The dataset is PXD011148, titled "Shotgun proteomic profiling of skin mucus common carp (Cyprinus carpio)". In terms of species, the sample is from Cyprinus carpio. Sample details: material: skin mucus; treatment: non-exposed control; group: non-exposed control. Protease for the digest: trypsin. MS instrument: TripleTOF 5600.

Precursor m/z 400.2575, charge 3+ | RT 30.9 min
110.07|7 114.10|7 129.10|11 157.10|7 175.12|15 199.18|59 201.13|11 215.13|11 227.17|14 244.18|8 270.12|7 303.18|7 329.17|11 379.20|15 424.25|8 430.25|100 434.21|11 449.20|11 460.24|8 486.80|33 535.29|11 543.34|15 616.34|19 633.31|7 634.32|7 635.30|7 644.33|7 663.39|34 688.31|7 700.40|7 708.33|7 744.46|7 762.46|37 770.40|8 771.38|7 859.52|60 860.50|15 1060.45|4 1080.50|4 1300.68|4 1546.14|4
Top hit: ILIPVKQYPK (prob. 99%)
Error: +1.8 ppm | Cleavages seen: 6 of 9 | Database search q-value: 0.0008 | Neutral mass: 1197.751 Da | Residues the ladder does not order: Q7-K10
Interpreted peaks: y1-H2O at 129.10 | a2 at 199.18 | y7++ at 430.25 | y8++ at 486.80 | y4 at 535.29 | y9++ at 543.34 | y5 at 663.39 | y6 at 762.46 | y7 at 859.52